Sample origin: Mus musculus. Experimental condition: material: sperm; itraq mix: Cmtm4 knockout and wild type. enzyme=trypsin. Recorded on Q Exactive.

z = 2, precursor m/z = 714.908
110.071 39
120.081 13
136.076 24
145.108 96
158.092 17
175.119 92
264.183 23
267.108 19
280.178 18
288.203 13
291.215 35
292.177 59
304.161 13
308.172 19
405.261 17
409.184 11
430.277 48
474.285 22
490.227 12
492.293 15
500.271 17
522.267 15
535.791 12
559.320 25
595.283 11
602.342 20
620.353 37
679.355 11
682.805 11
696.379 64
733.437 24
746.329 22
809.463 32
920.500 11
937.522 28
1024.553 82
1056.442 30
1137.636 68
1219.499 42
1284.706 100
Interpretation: [iTRAQ4plex]-FLSQIHEAALR [99%]
Modified residues: an iTRAQ 4-plex tag on the N-terminus; Share of listed intensity explained: 72%; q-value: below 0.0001; Protein: Myoferlin (Myof, Q69ZN7); Organism: Mus musculus; Neutral mass: 1427.801 Da
Assigned peaks: y(1)+ 175.119; y(2)+ 288.203; y(4)+ 430.277; y(5)+ 559.320; y(6)+ 696.379; y(7)+ 809.463; y(8)+ 937.522; y(9)+ 1024.553; y(10)+ 1137.636; b(1)+ 292.177; b(2)+ 405.261; b(3)+ 492.293; b(4)+ 620.353; b(5)+ 733.437; b(7)++ 500.271; b(8)++ 535.791; y(1)-NH3+ 158.092; y(6)-NH3+ 679.355; y(8)-NH3+ 920.500; b(3)-H2O+ 474.285; b(4)-H2O+ 602.342; a(1)+ 264.183; internal-HE 267.108; internal-HEAA 409.184; imm(H) 110.071; imm(F) 120.081; intact tag 145.108